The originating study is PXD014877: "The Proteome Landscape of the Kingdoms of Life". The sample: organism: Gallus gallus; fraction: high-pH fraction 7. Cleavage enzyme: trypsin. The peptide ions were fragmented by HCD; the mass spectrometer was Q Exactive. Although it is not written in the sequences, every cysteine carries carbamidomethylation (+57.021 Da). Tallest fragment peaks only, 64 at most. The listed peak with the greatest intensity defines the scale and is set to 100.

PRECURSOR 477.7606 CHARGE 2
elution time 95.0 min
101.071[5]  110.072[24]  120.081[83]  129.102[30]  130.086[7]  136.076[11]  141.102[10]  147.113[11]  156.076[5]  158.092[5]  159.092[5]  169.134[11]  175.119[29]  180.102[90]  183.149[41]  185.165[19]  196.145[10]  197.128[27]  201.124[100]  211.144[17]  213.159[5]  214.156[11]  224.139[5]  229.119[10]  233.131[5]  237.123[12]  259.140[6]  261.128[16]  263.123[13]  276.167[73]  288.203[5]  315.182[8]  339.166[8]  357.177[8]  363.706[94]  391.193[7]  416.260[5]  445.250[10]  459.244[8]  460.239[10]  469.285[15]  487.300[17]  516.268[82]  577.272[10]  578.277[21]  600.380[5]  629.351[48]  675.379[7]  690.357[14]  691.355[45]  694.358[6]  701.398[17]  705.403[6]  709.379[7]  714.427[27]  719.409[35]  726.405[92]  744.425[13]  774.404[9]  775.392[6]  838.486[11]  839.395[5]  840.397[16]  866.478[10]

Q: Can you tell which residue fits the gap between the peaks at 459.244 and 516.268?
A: Gap: 57.024 | Match: glycine (G) | Residue mass: 57.021

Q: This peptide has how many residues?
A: Residues: 8.

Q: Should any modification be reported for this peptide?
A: None.

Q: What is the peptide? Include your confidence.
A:
  DLPLGHFR 0.98

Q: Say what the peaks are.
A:
| m/z | ion |
|---|---|
| 175.119 | y(1) |
| 459.244 | y(3) |
| 516.268 | y(4) |
| 629.351 | y(5) |
| 315.182 | y(5)++ |
| 726.405 | y(6) |
| 363.706 | y(6)++ |
| 229.119 | b(2) |
| 158.092 | y(1)-NH3 |
| 709.379 | y(6)-NH3 |
| 201.124 | a(2) |
| 183.149 | internal LP-CO |
| 211.144 | internal LP |
| 110.072 | immonium H |
| 120.081 | immonium F |

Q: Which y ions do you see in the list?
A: y1, y3, y4, y5 and y6.

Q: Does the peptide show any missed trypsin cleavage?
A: None were missed.

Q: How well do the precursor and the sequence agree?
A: Calc. m/z 477.7614, error -1.7 ppm.